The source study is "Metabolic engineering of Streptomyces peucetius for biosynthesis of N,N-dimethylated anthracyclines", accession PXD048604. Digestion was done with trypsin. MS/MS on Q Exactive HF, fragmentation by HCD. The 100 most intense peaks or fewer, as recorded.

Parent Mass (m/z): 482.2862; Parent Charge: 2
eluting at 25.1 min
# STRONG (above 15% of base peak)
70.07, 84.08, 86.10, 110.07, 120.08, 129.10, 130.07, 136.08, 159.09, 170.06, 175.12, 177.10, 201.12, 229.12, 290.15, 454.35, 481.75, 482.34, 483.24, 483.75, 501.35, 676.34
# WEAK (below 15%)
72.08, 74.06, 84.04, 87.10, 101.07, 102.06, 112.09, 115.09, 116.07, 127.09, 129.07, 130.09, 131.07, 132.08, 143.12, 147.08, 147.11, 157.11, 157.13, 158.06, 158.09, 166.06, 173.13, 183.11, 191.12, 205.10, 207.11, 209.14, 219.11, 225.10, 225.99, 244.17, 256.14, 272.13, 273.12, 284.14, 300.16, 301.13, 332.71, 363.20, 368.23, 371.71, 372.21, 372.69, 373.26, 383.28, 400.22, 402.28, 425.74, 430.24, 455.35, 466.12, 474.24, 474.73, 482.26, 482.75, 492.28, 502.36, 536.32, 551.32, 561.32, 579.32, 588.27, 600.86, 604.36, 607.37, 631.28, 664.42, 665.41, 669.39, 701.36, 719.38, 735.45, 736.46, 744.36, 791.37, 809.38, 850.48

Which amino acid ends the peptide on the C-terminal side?
K = lysine.

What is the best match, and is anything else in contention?
LDAYVVRK
Conf.: 0.99
Also possible: n/a

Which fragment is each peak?
147.11 -> y1, 402.28 -> y3, 501.35 -> y4, 664.42 -> y5, 332.71 -> y5(2+), 735.45 -> y6, 368.23 -> y6(2+), 850.48 -> y7, 425.74 -> y7(2+), 229.12 -> b2, 300.16 -> b3, 129.10 -> y1-18, 130.09 -> y1-17, 201.12 -> a2, 72.08 -> V immonium, 84.08 -> K-17 immonium, 86.10 -> L/I immonium, 112.09 -> R-17 immonium, 136.08 -> Y immonium, 87.10 -> L/I immonium+i, 502.36 -> y4+i, 665.41 -> y5+i, 736.46 -> y6+i

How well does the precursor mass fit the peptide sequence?
That is an error of +3.0 ppm, since the calculated m/z is 482.2847.

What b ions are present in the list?
b2 and b3.

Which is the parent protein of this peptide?
CTP synthase (pyrG, A0ABY6I309), residues 257 to 264; the same sequence is also encoded elsewhere (other genes: 1).

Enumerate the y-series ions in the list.
y1, y3, y4, y5, y6 and y7.